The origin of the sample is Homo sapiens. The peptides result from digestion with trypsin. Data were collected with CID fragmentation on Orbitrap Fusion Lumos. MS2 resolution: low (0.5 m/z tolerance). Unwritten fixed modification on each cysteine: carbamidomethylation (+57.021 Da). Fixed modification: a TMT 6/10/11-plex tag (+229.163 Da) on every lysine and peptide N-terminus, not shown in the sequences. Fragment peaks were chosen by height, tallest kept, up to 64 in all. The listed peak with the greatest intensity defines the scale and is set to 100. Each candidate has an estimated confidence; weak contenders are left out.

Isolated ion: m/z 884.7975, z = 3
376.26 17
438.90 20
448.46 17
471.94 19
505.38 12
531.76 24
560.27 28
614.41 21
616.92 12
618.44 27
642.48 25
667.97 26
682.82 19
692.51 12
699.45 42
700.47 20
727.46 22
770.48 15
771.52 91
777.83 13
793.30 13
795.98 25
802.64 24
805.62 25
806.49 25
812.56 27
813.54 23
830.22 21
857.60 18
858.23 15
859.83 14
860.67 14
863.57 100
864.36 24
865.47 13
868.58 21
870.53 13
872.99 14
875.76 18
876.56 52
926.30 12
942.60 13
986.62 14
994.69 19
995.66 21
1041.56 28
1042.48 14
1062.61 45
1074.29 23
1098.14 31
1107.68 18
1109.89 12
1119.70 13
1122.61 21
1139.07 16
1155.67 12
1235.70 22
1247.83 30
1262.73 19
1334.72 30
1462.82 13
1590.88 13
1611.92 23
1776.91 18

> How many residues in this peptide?
It contains 18 residues.

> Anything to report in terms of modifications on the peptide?
Yes. Present: oxidation on M16.

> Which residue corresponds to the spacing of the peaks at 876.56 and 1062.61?
The difference is 186.05, which corresponds to tryptophan (W), residue mass 186.08.

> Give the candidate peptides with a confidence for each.
ITFTDEGELVQQWPQM[+15.9949]QK (firm)

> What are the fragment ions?
y1 376.26
y5++ 438.90
b9++ 618.44
b10++ 667.97
b4 692.51
b12++ 795.98
y5 876.56
y6 1062.61
b8 1122.61
b17++ 1139.07
y17++ 1155.67
b9 1235.70
b10 1334.72
b11 1462.82
b12 1590.88
b13 1776.91

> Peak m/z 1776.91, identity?
Peak at m/z 1776.91, assigned b13: the first 13 residues (ITFTDEGELVQQW), charge 1+.